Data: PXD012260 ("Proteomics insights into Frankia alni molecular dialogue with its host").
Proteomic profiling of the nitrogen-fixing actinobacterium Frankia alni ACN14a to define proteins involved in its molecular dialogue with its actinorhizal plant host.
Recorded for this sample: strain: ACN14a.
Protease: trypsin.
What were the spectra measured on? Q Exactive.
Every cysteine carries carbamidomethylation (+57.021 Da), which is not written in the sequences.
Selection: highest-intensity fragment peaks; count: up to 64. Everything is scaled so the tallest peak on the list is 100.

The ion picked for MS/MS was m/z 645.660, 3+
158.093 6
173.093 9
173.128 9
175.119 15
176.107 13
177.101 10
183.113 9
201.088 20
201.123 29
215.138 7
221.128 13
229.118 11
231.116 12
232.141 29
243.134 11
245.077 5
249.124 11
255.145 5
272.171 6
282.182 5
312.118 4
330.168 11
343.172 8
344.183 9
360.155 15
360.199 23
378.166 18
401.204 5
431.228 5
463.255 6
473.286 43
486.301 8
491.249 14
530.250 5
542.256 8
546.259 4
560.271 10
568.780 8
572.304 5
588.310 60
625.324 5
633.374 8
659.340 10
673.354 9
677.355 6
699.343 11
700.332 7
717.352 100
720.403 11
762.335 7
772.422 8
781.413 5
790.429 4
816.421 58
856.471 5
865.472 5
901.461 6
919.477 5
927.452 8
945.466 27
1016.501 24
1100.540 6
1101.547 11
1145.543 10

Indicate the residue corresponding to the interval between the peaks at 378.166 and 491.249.
They sit 113.083 apart, and that matches leucine or isoleucine (L/I) (residue mass 113.084).

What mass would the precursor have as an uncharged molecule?
1933.958 Da = 3 × (m/z − 1.00728).

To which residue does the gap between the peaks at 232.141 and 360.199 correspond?
The difference is 128.058, which corresponds to glutamine (Q), residue mass 128.059.

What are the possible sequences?
FTEIVSLEAEVEDLQGR
Confidence: high

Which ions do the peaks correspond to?
158.09 (y1-NH3) | 173.09 (int EA-CO) | 173.13 (int SL-CO) | 175.12 (y1) | 183.11 (int SL-H2O) | 201.09 (int EA) | 201.12 (int SL) | 215.14 (int EI-CO) | 221.13 (a2) | 229.12 (int EV) | 232.14 (y2) | 243.13 (int EI) | 245.08 (int ED) | 249.12 (b2) | 330.17 (int SLE) | 343.17 (y3-NH3) | 344.18 (int TEI) | 360.16 (b3-H2O) | 360.20 (y3) | 378.17 (b3) | 401.20 (int SLEA) | 463.26 (a4) | 473.29 (y4) | 491.25 (b4) | 572.30 (b5-H2O) | 588.31 (y5) | 659.34 (b6-H2O) | 677.36 (b6) | 699.34 (y6-H2O) | 700.33 (y6-NH3) | 717.35 (y6) | 772.42 (b7-H2O) | 790.43 (b7) | 816.42 (y7) | 901.46 (b8-H2O) | 919.48 (b8) | 927.45 (y8-H2O) | 945.47 (y8) | 1016.50 (y9) | 1101.55 (b10-H2O) | 1145.54 (y10)
Probably mixed in: GFDGRPLIEDLSFTLPR, charge 3, m/z 645.01; its peaks: 272.17 (y2) | 486.30 (y4) | 633.37 (y5) | 720.40 (y6) | 856.47 (b8) | 1100.54 (b10)